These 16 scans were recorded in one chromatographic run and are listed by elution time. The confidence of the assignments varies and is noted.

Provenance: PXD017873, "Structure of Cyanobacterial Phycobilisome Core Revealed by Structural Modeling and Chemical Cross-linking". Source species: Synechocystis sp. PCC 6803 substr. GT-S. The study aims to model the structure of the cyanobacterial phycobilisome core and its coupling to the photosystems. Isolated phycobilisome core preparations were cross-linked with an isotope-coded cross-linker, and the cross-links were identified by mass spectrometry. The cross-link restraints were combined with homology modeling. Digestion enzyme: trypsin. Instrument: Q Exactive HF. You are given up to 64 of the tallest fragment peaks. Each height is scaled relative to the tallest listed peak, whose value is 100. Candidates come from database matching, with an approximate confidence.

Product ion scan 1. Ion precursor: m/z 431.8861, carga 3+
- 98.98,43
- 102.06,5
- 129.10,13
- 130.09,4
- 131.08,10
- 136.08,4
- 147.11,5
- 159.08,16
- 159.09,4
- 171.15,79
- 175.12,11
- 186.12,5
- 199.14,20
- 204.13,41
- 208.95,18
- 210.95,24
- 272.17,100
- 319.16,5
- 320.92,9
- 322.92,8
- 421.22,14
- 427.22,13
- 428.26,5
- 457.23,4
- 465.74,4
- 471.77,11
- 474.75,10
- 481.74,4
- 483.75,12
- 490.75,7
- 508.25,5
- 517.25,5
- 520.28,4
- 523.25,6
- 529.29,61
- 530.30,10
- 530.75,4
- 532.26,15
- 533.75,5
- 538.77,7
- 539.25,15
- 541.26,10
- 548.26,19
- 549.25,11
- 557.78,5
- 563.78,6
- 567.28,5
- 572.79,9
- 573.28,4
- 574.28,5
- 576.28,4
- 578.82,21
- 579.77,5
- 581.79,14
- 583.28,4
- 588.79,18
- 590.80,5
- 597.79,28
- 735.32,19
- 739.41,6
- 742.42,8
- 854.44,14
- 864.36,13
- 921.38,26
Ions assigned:
- a2, 171.15
- y2, 204.13
- y11^2, 597.79
- b2, 199.14
- y10^2, 548.26
- y11-H2O^2, 588.79
- y10-H2O^2, 539.25
- y1-H2O, 129.10
- y9^2, 471.77
- y7, 742.42
- y2-H2O, 186.12
- y1, 147.11
- b11^2, 574.28
- y3, 319.16
- y8^2, 428.26
- y1-NH3, 130.09
Candidate: VVDSLGRPIDGK with a calcium ion in place of two protons (+37.947 Da) (unlocalised)
Certainty: 90%

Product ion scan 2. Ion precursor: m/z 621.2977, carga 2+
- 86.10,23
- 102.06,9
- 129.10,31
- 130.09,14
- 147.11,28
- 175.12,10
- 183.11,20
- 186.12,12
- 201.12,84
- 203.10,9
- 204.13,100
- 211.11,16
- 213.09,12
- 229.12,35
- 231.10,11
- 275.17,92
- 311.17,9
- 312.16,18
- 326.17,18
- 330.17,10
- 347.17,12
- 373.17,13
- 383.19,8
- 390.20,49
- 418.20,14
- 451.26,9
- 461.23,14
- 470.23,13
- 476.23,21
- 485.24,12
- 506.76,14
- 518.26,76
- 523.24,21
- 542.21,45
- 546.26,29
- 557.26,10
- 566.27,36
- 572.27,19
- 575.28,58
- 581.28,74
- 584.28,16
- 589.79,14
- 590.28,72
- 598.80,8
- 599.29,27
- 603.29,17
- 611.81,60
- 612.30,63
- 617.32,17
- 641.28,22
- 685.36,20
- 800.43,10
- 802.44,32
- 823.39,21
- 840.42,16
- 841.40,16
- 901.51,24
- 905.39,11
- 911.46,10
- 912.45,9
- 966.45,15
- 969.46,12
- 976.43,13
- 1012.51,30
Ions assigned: -
Candidate: unknown

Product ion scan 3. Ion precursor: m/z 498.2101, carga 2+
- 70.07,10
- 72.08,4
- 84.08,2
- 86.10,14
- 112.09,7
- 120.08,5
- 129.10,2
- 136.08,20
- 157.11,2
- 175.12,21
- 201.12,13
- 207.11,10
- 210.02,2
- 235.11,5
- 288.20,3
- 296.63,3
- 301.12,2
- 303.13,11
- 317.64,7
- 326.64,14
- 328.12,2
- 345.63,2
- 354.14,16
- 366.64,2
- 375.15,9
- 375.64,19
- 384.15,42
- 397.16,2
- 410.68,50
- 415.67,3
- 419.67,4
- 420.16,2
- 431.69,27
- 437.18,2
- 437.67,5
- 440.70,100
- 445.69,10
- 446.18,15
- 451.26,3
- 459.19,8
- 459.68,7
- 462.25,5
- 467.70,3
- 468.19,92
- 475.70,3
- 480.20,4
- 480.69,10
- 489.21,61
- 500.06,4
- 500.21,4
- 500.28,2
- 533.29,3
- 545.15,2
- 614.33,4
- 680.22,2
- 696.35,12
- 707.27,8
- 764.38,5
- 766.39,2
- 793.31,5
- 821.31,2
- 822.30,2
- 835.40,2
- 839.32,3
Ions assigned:
- y6^2, 440.70
- precursor-H2O^2, 489.21
- y5^2, 384.15
- y6-H2O^2, 431.69
- y1, 175.12
- immonium Y, 136.08
- y5-NH3^2, 375.64
- immonium L/I, 86.10
- a2, 201.12
- y5-H2O^2, 375.15
- immonium R-NH3, 112.09
- a6, 793.31
- y4, 614.33
- y3, 451.26
- y2, 288.20
- y1-H2O, 157.11
- b4, 545.15
- b6 iso1, 822.30
- b6, 821.31
Candidate: DLDYYLR with a calcium ion in place of two protons (+37.947 Da); the site is not settled
Certainty: 90%

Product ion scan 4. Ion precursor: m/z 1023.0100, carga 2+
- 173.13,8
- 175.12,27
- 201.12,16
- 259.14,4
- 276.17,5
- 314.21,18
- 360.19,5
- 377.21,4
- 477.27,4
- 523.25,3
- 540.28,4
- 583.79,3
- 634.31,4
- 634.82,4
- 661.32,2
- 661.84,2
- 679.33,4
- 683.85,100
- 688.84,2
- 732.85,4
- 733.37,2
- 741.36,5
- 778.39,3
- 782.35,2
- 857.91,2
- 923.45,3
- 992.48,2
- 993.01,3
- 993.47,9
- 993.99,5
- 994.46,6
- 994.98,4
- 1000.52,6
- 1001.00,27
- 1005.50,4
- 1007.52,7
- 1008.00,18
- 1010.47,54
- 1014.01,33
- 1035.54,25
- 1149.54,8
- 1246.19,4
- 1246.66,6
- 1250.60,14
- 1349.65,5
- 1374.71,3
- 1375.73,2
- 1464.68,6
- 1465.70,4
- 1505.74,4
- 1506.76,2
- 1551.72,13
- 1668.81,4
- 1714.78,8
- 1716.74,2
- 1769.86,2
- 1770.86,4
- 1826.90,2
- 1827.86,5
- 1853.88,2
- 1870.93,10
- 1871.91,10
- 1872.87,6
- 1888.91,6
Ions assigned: -
Candidate: not identified

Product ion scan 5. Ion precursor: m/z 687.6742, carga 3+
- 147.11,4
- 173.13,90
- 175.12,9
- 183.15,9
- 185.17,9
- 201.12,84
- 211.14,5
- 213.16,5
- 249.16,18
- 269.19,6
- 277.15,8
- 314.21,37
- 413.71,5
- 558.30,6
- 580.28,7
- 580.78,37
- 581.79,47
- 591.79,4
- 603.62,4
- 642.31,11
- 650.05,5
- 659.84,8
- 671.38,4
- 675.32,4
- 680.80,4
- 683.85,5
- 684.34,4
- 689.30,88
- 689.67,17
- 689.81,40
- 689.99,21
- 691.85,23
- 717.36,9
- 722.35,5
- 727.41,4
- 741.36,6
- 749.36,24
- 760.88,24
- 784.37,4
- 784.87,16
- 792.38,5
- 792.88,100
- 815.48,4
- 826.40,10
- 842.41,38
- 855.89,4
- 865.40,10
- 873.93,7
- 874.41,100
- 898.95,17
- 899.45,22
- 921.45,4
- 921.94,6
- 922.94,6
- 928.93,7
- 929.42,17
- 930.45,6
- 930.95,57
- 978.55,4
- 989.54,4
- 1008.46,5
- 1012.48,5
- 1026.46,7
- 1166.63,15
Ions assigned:
- y15^2, 874.41
- y14^2, 792.88
- a2, 173.13
- b2, 201.12
- y16^2, 930.95
- y15-CH4SO^2, 842.41
- b3, 314.21
- y14-CH4SO^2, 760.88
- y13^2, 749.36
- y12^2, 691.85
- y16-CH4SO^2 iso1, 899.45
- int LY-CO, 249.16
- y8, 929.42
- y16-CH4SO^2, 898.95
- y11^2, 642.31
- y15-H2O^2, 865.40
- y13-CH4SO^2, 717.36
- int LY, 277.15
- y12-CH4SO^2, 659.84
- y9, 1026.46
- y16-H2O^2, 921.94
- y9-H2O, 1008.46
- y10^2, 591.79
Candidate: SLLYSDVTRPGGNM(ox)YTTR(me)
Certainty: 30%

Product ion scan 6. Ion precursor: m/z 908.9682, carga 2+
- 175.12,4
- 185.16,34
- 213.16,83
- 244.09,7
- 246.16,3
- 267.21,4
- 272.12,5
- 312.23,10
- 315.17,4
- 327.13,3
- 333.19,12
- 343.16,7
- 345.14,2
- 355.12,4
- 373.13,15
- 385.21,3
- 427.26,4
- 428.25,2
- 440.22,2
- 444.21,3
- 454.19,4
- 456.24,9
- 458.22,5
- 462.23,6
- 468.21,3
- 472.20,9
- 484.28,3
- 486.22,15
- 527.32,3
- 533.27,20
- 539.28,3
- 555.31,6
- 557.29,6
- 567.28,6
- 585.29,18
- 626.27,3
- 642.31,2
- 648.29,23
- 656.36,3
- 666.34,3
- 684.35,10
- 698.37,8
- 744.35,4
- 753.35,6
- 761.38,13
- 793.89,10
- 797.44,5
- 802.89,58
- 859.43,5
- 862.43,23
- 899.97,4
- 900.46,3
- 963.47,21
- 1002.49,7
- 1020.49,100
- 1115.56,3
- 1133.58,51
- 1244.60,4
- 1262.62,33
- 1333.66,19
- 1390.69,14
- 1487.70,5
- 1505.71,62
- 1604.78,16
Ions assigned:
- y10, 1020.49
- b2, 213.16
- y15, 1505.71
- y16^2, 802.89
- y11, 1133.58
- a2, 185.16
- y12, 1262.62
- y8, 862.43
- y6, 648.29
- y9, 963.47
- y5, 533.27
- y13, 1333.66
- y16, 1604.78
- int N(deam)GAE, 373.13
- y14, 1390.69
- y7, 761.38
- y3, 333.19
- b7, 684.35
- y16-H2O^2, 793.89
- b3, 312.23
- int N(deam)GA, 244.09
- int VN(deam)GA, 343.16
- y10-H2O, 1002.49
- y4, 462.23
- b6, 555.31
- y15^2, 753.35
- b8, 797.44
- y15-H2O, 1487.70
- int VN(deam)G, 272.12
- y17^2, 859.43
- y1, 175.12
- y12-H2O, 1244.60
- precursor-H2O^2, 899.97
- y7-NH3, 744.35
- b4, 427.26
- int LVN(deam)G, 385.21
- precursor-NH3^2, 900.46
- a6, 527.32
- y11-H2O, 1115.56
- b7-H2O, 666.34
- b5, 484.28
- a7, 656.36
- y2, 246.16
Candidate: VLVN(deam)GAELGTTIDAESAR
Certainty: 99%

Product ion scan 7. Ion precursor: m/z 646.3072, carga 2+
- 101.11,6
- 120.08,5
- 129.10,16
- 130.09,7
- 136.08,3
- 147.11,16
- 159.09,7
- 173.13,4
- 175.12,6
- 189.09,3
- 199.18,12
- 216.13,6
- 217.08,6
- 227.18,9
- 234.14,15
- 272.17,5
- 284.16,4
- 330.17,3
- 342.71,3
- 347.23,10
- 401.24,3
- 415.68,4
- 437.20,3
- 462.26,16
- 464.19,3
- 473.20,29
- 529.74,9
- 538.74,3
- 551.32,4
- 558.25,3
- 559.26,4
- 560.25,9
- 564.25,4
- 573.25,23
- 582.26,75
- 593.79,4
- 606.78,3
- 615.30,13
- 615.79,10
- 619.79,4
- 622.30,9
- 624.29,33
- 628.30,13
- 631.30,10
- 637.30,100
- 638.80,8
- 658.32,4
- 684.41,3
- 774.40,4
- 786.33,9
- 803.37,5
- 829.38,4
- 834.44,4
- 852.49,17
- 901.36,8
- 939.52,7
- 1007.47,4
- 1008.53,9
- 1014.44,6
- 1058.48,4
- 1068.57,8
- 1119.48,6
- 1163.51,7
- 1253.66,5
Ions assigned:
- precursor-H2O^2, 637.30
- y4, 462.26
- y1-H2O, 129.10
- y1, 147.11
- y2, 234.14
- y3, 347.23
- y1-NH3, 130.09
- immonium K, 101.11
- y2-H2O, 216.13
- b3-H2O, 284.16
- y10-H2O^2, 593.79
- b9, 1058.48
- b2, 189.09
- b4, 401.24
- immonium Y, 136.08
Candidate: STLVIYDDLSK with a calcium ion in place of two protons (+37.947 Da); the site is not settled
Certainty: 90%

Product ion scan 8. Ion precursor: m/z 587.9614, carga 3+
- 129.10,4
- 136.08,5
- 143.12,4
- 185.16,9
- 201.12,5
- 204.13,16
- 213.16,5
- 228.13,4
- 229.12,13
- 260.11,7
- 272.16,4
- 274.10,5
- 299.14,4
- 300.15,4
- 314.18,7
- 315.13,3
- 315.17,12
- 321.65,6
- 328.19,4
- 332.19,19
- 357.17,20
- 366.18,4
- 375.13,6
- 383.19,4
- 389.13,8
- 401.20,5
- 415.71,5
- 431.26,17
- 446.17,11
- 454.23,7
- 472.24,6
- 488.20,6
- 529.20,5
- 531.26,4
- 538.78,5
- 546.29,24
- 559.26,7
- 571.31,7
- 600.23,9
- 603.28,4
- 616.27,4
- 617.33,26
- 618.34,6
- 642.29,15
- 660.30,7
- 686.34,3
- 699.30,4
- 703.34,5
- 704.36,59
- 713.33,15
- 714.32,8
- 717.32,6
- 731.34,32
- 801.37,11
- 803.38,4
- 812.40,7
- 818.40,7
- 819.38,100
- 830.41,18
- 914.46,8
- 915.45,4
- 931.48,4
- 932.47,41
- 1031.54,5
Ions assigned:
- y8, 819.38
- y7, 704.36
- y9, 932.47
- b7, 731.34
- y6, 617.33
- y5, 546.29
- y3, 332.19
- b8, 830.41
- y4, 431.26
- y2, 204.13
- b7-H2O, 713.33
- b6-H2O, 642.29
- int IN(deam), 229.12
- y3-NH3, 315.17
- y8-H2O, 801.37
- b4, 446.17
- int VI-CO, 185.16
- y9-H2O, 914.46
- int N(deam)SAD, 389.13
- y3-H2O, 314.18
- b8-H2O, 812.40
- b5, 559.26
- b2, 260.11
- b6, 660.30
- b3, 375.13
- int IN(deam)-CO, 201.12
- int VI, 213.16
- int N(deam)SA, 274.10
- y10, 1031.54
- a7, 703.34
- int VIN(deam), 328.19
- a5, 531.26
- int TAV, 272.16
- y9-NH3, 915.45
- int DAI, 300.15
- y1-H2O, 129.10
- int VQ, 228.13
- int QDA, 315.13
Candidate: MQDAITAVIN(deam)SADVQGK
Certainty: 99%

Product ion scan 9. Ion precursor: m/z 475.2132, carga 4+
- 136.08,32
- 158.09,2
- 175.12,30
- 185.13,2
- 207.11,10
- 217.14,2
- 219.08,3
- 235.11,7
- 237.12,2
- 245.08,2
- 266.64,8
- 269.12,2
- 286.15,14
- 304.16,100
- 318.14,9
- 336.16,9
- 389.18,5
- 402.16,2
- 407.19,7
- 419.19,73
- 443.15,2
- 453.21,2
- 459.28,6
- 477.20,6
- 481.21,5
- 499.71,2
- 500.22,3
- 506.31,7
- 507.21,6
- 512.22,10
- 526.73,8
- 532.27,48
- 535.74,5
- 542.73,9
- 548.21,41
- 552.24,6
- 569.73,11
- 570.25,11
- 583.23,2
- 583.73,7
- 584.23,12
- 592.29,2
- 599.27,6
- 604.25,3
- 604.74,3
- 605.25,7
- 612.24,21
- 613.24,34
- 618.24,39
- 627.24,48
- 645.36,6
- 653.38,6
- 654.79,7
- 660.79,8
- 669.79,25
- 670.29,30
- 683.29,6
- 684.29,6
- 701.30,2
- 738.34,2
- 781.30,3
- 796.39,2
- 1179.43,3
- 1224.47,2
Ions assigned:
- y2, 304.16
- y3, 419.19
- y4, 532.27
- immonium Y, 136.08
- y1, 175.12
- y2-H2O, 286.15
- b5, 570.25
- a2, 207.11
- b3-H2O, 318.14
- b3, 336.16
- y10^2, 542.73
- y4^2, 266.64
- b2, 235.11
- int ATYA, 407.19
- b5-H2O, 552.24
- y9^2, 507.21
- y5, 645.36
- y11^2, 599.27
- b4-H2O, 481.21
- int DE, 245.08
- y1-NH3, 158.09
- y3-NH3, 402.16
- int LA, 185.13
Candidate: YATYAMLAGDASILDER + a calcium ion in place of two protons (+37.947 Da) (site open)
Certainty: 90%

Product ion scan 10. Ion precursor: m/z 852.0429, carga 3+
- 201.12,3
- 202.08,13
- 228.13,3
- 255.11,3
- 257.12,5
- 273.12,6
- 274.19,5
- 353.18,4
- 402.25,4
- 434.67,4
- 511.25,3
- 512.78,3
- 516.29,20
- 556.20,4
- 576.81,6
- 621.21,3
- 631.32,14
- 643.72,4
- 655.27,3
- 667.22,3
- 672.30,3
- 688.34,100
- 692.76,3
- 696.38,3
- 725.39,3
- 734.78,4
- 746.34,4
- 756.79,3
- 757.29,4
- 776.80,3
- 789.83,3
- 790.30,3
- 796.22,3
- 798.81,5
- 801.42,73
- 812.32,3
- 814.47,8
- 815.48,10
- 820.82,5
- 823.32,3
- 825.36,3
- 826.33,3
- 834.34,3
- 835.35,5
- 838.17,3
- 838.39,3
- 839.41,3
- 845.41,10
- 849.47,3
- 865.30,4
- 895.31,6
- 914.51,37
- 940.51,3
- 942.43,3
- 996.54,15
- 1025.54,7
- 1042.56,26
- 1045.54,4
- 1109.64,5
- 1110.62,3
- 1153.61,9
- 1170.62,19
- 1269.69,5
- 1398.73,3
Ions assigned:
- y6, 688.34
- y7, 801.42
- y8, 914.51
- y9, 1042.56
- y4, 516.29
- y10, 1170.62
- y5, 631.32
- b2, 202.08
- y10-NH3, 1153.61
- y9-NH3, 1025.54
- b3, 273.12
- y10-H2O^2, 576.81
- b9, 895.31
- y11, 1269.69
- int QQ, 257.12
- y2, 274.19
- y3, 402.25
- int VT, 201.12
- y9-H2O^2, 512.78
- y12, 1398.73
- b3-H2O, 255.11
- int VQ, 228.13
Candidate: NSAGNEVAVTC(cam)EVQQLLGDNQVR + an iron(III) ion in place of three protons (+52.911 Da) (site open)
Certainty: 90%

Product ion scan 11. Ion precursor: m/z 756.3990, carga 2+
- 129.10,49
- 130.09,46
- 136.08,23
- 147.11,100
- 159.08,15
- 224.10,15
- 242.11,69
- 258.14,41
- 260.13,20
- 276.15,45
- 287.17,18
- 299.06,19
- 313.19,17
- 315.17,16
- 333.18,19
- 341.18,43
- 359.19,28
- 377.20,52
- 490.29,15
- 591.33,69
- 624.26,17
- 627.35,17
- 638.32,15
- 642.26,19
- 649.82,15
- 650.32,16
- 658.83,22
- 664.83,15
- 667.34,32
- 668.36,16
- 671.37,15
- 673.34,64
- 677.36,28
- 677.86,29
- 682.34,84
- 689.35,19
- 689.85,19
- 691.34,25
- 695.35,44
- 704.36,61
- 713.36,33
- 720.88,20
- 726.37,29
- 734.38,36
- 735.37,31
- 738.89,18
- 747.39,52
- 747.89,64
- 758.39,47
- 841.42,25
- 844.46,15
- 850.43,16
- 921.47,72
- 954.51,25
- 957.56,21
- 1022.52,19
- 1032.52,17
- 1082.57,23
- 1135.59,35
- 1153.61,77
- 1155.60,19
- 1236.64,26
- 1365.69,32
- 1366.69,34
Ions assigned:
- y1, 147.11
- y10, 1153.61
- b9, 921.47
- b3-H2O, 242.11
- y5, 591.33
- precursor-NH3^2, 747.89
- y3, 377.20
- precursor-H2O^2, 747.39
- y1-H2O, 129.10
- y1-NH3, 130.09
- y2, 276.15
- b4-H2O, 341.18
- y2-H2O, 258.14
- b11, 1135.59
- b13 iso1, 1366.69
- b13, 1365.69
- y12^2 iso1, 677.86
- b4, 359.19
- y12^2, 677.36
- b12, 1236.64
- y8, 954.51
- y7, 841.42
- y9, 1082.57
- y13^2, 720.88
- b3, 260.13
- b10, 1022.52
- int AQI, 313.19
- y12-H2O^2, 668.36
- b2, 159.08
- y4, 490.29
- b7, 671.37
Candidate: ASTVAQIIDTLTEK, carrying a sodium ion in place of a proton (+21.982 Da) at an undetermined site
Certainty: 90%

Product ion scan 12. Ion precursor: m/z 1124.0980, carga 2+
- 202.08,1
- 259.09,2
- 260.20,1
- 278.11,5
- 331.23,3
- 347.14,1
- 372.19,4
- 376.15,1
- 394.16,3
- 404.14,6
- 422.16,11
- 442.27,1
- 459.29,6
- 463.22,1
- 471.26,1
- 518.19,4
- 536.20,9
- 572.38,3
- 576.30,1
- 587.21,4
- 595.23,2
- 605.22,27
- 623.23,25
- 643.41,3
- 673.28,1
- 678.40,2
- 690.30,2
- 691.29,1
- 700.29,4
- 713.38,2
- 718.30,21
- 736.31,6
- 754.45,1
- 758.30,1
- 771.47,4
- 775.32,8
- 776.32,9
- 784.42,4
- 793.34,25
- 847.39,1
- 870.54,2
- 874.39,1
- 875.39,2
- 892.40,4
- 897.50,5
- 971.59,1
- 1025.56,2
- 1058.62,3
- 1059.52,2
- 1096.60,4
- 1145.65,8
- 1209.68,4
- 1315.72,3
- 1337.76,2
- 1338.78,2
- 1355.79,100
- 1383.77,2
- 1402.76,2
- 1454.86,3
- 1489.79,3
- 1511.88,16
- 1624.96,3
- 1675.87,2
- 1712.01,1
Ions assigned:
- y13, 1355.79
- b5-H2O, 605.22
- b5, 623.23
- b7, 793.34
- b6-H2O, 718.30
- y15, 1511.88
- b3, 422.16
- b4, 536.20
- b7-NH3, 776.32
- y11, 1145.65
- b7-H2O, 775.32
- b6, 736.31
- b3-H2O, 404.14
- y4, 459.29
- int YN, 278.11
- int NSLG, 372.19
- b4-H2O, 518.19
- b8, 892.40
- y7, 771.47
- y6, 643.41
- y14, 1454.86
- y5, 572.38
- y10, 1058.62
- a3, 394.16
- y16, 1624.96
- y3, 331.23
- b2, 259.09
- y8, 870.54
- a5, 595.23
- y13^2, 678.40
- y9, 971.59
- y2, 260.20
- int NS, 202.08
- b8-H2O, 874.39
- y7-NH3, 754.45
Candidate: (fo)-ETYNSLGVPISSTVQAIQAIK
Certainty: 60%
Also possible: ET(fo)YNSLGVPISSTVQAIQAIK (confidence 30%)
Same sequence; the site is what is uncertain.

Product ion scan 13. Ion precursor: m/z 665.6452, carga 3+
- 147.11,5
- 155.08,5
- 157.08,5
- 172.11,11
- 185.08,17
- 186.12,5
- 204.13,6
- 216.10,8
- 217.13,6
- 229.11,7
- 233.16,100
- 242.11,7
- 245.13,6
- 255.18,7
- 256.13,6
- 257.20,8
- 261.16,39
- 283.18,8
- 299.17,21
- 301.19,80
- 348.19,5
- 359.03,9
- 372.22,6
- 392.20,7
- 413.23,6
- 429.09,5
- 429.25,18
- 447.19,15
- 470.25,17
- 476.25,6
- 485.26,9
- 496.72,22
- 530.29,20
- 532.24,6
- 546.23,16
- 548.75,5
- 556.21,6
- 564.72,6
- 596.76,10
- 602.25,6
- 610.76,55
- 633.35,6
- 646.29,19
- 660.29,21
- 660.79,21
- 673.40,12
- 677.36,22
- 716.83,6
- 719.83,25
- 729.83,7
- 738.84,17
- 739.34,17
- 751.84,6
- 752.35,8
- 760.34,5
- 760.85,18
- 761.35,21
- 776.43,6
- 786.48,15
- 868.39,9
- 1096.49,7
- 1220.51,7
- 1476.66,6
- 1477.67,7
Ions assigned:
- a2, 233.16
- y3, 301.19
- b2, 261.16
- y7, 677.36
- y6, 530.29
- y5, 429.25
- y3-H2O, 283.18
- int PFF, 392.20
- y8, 776.43
- y2, 204.13
- b4, 476.25
- y4, 372.22
- y14^2, 760.34
- y1, 147.11
- b3, 348.19
- y2-H2O, 186.12
Candidate: FLSQPFFVAEVFTGAPGK with an iron(III) ion in place of three protons (+52.911 Da); the site is not settled
Certainty: 90%

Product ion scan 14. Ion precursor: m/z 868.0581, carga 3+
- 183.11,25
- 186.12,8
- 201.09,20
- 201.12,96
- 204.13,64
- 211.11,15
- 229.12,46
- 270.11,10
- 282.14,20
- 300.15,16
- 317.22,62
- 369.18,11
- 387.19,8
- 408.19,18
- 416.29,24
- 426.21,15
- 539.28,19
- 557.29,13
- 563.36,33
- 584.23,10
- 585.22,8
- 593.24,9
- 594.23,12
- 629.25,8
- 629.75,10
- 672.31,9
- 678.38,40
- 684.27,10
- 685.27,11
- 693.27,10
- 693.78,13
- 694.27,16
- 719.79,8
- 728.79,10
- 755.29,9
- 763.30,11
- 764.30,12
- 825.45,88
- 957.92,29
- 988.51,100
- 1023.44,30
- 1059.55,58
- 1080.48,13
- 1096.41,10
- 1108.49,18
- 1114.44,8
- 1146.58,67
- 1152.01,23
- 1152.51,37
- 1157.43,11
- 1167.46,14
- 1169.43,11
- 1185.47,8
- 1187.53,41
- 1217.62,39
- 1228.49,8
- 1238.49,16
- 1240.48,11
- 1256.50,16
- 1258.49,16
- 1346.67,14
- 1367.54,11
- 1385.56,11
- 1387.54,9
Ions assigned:
- y8, 988.51
- a2, 201.12
- y7, 825.45
- y10, 1146.58
- y2, 204.13
- y3, 317.22
- y9, 1059.55
- b2, 229.12
- y23^2, 1187.53
- y6, 678.38
- y11, 1217.62
- y22^2 iso1, 1152.51
- y5, 563.36
- y19^2, 1023.44
- y18^2, 957.92
- y4, 416.29
- y22^2, 1152.01
- int AE, 201.09
- b3-H2O, 282.14
- b6-H2O, 539.28
- y21^2, 1108.49
- b13, 1256.50
- b13-H2O, 1238.49
- b3, 300.15
- b2-H2O, 211.11
- y12, 1346.67
- b12-H2O, 1167.46
- b6, 557.29
- b4-H2O, 369.18
- b14-H2O, 1367.54
- b14, 1385.56
- b11-H2O, 1096.41
- b12, 1185.47
- y2-H2O, 186.12
- b4, 387.19
- b11, 1114.44
Candidate: EVASGLMSSDDAAEASAYFDFVIGK + a sodium ion in place of a proton (+21.982 Da) (site open)
Certainty: 90%

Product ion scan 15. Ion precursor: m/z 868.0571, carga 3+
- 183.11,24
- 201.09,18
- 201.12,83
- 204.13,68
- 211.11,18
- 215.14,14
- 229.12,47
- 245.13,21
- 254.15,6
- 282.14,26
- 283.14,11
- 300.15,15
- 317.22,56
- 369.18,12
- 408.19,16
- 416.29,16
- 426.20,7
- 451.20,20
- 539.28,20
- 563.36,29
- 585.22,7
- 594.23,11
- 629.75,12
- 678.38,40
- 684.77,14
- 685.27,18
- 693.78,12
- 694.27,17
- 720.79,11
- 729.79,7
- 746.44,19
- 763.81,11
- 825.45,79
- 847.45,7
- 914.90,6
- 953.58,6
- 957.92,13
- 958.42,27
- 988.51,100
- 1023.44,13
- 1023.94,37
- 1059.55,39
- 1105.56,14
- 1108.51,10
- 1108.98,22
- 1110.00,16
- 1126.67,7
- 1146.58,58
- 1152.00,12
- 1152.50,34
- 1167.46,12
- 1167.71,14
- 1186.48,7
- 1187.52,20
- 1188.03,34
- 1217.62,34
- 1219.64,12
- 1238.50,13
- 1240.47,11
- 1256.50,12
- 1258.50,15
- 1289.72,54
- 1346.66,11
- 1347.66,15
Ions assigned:
- y8, 988.51
- a2, 201.12
- y7, 825.45
- y2, 204.13
- y10, 1146.58
- y3, 317.22
- b2, 229.12
- y6, 678.38
- y9, 1059.55
- y23^2 iso1, 1188.03
- y11, 1217.62
- y5, 563.36
- y18^2 iso1, 958.42
- b3-H2O, 282.14
- b6-H2O, 539.28
- y23^2, 1187.52
- int AE, 201.09
- b2-H2O, 211.11
- y4, 416.29
- y12 iso1, 1347.66
- b3, 300.15
- y19^2, 1023.44
- y18^2, 957.92
- b13-H2O, 1238.50
- b4-H2O, 369.18
- y22^2, 1152.00
- b12-H2O, 1167.46
- b13, 1256.50
- y12, 1346.66
- b5-H2O, 426.20
Candidate: EVASGLMSSDDAAEASAYFDFVIGK with a sodium ion in place of a proton (+21.982 Da) (unlocalised)
Certainty: 90%

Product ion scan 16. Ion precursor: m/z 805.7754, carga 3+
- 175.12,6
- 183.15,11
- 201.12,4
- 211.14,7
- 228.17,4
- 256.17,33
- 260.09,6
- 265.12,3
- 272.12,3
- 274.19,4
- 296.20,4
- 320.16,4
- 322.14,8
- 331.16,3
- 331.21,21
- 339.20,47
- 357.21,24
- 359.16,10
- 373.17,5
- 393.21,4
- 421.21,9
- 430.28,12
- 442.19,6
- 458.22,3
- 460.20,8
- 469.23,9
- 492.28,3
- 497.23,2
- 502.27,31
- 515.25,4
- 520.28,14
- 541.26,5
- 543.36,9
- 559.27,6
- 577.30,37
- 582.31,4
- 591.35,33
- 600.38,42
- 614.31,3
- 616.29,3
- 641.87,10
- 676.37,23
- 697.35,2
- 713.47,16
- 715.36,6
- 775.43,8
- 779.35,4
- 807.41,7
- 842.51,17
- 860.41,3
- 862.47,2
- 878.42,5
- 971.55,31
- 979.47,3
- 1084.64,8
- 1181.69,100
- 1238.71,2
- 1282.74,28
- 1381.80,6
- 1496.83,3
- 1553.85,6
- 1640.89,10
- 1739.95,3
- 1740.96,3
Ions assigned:
- y11, 1181.69
- b3-H2O, 339.20
- y6, 600.38
- b5, 577.30
- y11^2, 591.35
- b2, 256.17
- b4-H2O, 502.27
- y9, 971.55
- y12, 1282.74
- b3, 357.21
- b6, 676.37
- y3, 331.21
- y8, 842.51
- y7, 713.47
- b4, 520.28
- y4, 430.28
- int PI-CO, 183.15
- y16, 1640.89
- y12^2, 641.87
- int VSGD, 359.16
- int PIEE, 469.23
- int VTYG, 421.21
- y5, 543.36
- int TYG, 322.14
- b7, 775.43
- y10, 1084.64
- int PI, 211.14
- int SGD, 260.09
- y15, 1553.85
- y13, 1381.80
- y1, 175.12
- int GDVT, 373.17
- int PIEEI, 582.31
- a2, 228.17
- y2, 274.19
- int VT, 201.12
- int YGV, 320.16
- y17 iso1, 1740.96
- a4, 492.28
- y14, 1496.83
- int TY, 265.12
- int GDV, 272.12
- y17, 1739.95
- b8, 862.47
Candidate: (carb)-LVTYGVVSGDVTPIEEIGLVGVR
Certainty: 90%